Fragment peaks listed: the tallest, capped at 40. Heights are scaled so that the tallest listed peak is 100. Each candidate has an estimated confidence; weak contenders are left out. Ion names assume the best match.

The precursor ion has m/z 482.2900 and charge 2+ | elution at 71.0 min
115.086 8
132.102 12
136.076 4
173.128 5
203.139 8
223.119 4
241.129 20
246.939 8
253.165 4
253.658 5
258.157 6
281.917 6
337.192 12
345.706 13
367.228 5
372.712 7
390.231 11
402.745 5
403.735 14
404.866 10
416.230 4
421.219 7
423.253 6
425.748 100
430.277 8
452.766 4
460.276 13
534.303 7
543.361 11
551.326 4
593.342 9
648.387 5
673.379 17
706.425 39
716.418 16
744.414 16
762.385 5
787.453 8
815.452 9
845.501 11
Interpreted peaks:
132.102	y_1 +L
203.139	y_2 +A
430.277	y_4 +RA
543.361	y_5 +L
706.425	y_6 +Y
258.157	b_2 +TR
421.219	b_3 +Y
534.303	b_4 +L
345.706	b_5²⁺ +R
845.501	y_7-NH3
423.253	y_7-NH3²⁺
241.129	b_2-NH3
673.379	b_5-NH3
337.192	b_5-NH3²⁺
744.414	b_6-NH3
372.712	b_6-NH3²⁺
815.452	b_7-NH3
136.076	Imm-Y
Candidate sequences:
- TRYLRAAL - 0.99
Formula: C43H74N14O11 | Theoretical neutral mass: 962.5661 Da | Precursor error: -0.7 ppm | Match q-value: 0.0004 | Protein match: C-type lectin domain family 11 member A (CLEC11A, Q9Y240) | Organism: Homo sapiens | Order not fixed by the main ion series: T1-R2

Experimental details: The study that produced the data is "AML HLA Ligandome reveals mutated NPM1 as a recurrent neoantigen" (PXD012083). Taxon: Homo sapiens. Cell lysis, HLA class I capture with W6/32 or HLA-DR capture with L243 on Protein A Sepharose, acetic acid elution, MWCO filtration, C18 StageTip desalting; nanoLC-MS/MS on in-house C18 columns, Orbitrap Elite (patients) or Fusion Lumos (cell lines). The sample: material: peripheral blood mononuclear cells; clinical group: acute myeloid leukemia; extract: HLA-bound peptides (immunoprecipitation). Peptides analyzed as is, no protease digest. Fragmentation by HCD.